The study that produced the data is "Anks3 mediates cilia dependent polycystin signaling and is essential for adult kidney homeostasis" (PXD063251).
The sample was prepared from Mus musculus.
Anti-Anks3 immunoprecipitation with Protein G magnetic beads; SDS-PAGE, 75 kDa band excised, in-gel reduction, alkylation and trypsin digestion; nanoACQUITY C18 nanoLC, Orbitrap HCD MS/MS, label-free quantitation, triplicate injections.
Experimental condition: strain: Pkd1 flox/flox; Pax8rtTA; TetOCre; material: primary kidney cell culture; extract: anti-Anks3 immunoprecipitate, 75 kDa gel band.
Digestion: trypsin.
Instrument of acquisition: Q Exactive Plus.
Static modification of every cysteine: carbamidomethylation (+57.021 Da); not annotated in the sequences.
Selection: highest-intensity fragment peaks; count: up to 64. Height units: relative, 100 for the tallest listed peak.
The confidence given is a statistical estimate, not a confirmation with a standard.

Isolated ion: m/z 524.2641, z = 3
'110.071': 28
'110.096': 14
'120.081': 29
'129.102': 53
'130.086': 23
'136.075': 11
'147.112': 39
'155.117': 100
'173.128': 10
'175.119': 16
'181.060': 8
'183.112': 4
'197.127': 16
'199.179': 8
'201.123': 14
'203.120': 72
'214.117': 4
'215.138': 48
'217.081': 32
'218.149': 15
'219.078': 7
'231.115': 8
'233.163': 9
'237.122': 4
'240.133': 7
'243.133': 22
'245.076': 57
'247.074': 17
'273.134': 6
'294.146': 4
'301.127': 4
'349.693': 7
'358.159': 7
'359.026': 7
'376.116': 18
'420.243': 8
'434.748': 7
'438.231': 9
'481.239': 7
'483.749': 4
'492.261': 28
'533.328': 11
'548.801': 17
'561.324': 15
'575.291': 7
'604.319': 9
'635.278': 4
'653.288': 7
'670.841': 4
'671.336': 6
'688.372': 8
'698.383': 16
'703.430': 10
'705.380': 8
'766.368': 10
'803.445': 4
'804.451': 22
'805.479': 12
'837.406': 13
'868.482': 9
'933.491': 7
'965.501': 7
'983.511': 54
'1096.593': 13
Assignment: VMDELN[+0.9840]GLHTELAK
Estimated confidence: 99%
Chemical formula: C67H111N17O24S | Monoisotopic mass: 1569.7709 Da | Precursor mass error: -0.2 ppm | Intensity explained: 45% | Protein: DCC-interacting protein 13-beta (Appl2, Q8K3G9) | Taxon: Mus musculus | Precursor neutral mass: 1569.770 Da
Fragment matches: 147.112: y1 +K | 218.149: y2 +A | 561.324: y5 +TEL | 698.383: y6 +H | 349.693: y6++ | 868.482: y8 +GL | 434.748: y8++ | 983.511: y9 +N[+0.9840] | 492.261: y9++ | 1096.593: y10 +L | 548.801: y10++ | 670.841: y12++ +DE | 231.115: b2 +VM | 129.102: y1-H2O | 130.086: y1-NH3 | 201.123: y2-NH3 | 965.501: y9-H2O | 483.749: y9-NH3++ | 604.319: y11-H2O++ | 203.120: a2 | 358.159: int(DEL) | 376.116: int(MDE) | 481.239: int(LHTE) | 110.071: imm H | 671.336: y12++ isotope